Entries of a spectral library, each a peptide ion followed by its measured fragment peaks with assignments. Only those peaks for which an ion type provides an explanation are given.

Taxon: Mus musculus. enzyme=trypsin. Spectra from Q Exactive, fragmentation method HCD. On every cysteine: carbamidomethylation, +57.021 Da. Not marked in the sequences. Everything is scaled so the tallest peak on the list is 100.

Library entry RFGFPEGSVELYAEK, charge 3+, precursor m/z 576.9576
    102.055,3 [immonium E]
    120.081,17 [immonium F]
    129.102,11 [y1-H2O]
    130.087,6 [y1-NH3]
    136.076,15 [immonium Y]
    147.113,14 [y1]
    159.113,12 [SV-CO internal]
    187.107,3 [SV internal]
    199.107,7 [PE-CO internal]
    201.086,2 [AE internal]
    201.123,5 [VE-CO internal]
    215.139,3 [EL-CO internal]
    227.102,15 [PE internal]
    229.118,6 [VE internal]
    235.108,10 [YA internal]
    243.134,3 [EL internal]
    249.161,2 [LY-CO internal]
    258.144,9 [y2-H2O]
    276.155,12 [y2]
    277.155,4 [LY internal]
    284.124,4 [PEG internal]
    303.164,8 [b5 2+]
    347.192,22 [y3]
    361.200,8 [b3]
    364.150,4 [YAE internal]
    367.684,4 [b6 2+]
    388.189,5 [ELY-H2O internal]
    396.195,4 [b7 2+]
    406.198,4 [ELY internal]
    430.705,5 [b8-H2O 2+]
    439.712,3 [b8 2+]
    477.235,3 [ELYA internal]
    480.273,24 [a4]
    508.267,100 [b4]
    510.257,24 [y4]
    602.302,2 [y11-H2O 2+]
    623.339,21 [y5]
    706.365,7 [a6]
    734.365,23 [b6]
    752.382,37 [y6]
    791.383,13 [b7]
    850.424,7 [a8]
    851.444,11 [y7]
    860.404,19 [b8-H2O]
    878.415,18 [b8]
    938.472,3 [y8]
    977.477,4 [b9]
    995.502,14 [y9]
    1106.530,7 [b10]
Conf.: firm

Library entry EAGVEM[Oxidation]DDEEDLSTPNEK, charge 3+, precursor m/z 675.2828
    102.055,30 [a1]
    129.102,31 [y1-H2O]
    147.113,12 [y1]
    173.092,11 [a2]
    183.077,12 [b2-H2O]
    244.127,8 [y4 2+]
    258.144,8 [y2-H2O]
    276.154,11 [y2]
    339.166,22 [b4-H2O]
    341.146,19 [PNE internal]
    357.177,7 [b4]
    378.096,8 [M[Oxidation]DD internal]
    390.200,9 [y3]
    468.209,11 [b5-H2O]
    470.223,11 [y4-NH3]
    486.219,8 [b5]
    487.251,100 [y4]
    507.138,12 [EM[Oxidation]DD internal]
    588.299,42 [y5]
    633.253,8 [b6]
    657.319,11 [y6-H2O]
    788.418,18 [y7]
    863.300,7 [b8]
    903.442,20 [y8]
    992.341,11 [b9]
    1236.416,12 [b11]
Conf.: firm

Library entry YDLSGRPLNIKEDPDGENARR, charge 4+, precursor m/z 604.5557
    136.076,84 [immonium Y]
    175.119,13 [y1]
    201.124,5 [LS internal]
    251.103,23 [a2]
    258.654,5 [y4 2+]
    279.098,25 [b2]
    351.686,52 [y6 2+]
    448.721,4 [y8-H2O 2+]
    449.215,7 [y8-NH3 2+]
    457.725,100 [y8 2+]
    515.241,5 [y9 2+]
    535.033,7 [y19 4+]
    535.282,6 [y19 4+ M+1]
    579.760,10 [y10 2+]
    643.809,8 [y11 2+]
    646.333,7 [y17 3+]
    675.346,23 [y18 3+]
    702.361,3 [y6]
    713.041,30 [y19 3+]
    751.382,25 [b13 2+]
    862.438,4 [y15 2+]
Conf.: firm

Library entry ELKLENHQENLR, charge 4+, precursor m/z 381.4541
    101.071,17 [immonium Q]
    102.055,67 [a1]
    110.072,73 [immonium H]
    158.092,16 [y1-NH3]
    175.119,100 [y1]
    252.109,28 [NH internal]
    271.177,8 [y2-NH3]
    288.203,82 [y2]
    321.172,9 [y5-H2O 2+]
    353.219,28 [b3-H2O]
    385.218,17 [y3-NH3]
    390.193,18 [y6-NH3 2+]
    398.707,17 [y6 2+]
    402.246,30 [y3]
    423.730,10 [b7-H2O 2+]
    447.217,28 [y7-NH3 2+]
    455.729,11 [y7 2+]
    466.302,75 [b4-H2O]
    487.757,29 [b8-H2O 2+]
    511.244,13 [y8-H2O 2+]
    511.738,16 [y8-NH3 2+]
    514.262,19 [y4-NH3]
    531.285,15 [y4]
    552.278,9 [b9-H2O 2+]
    568.277,11 [y9-NH3 2+]
    576.790,11 [y9 2+]
    642.321,29 [y5-NH3]
    659.347,25 [y5]
    846.447,16 [b7-H2O]
Conf.: firm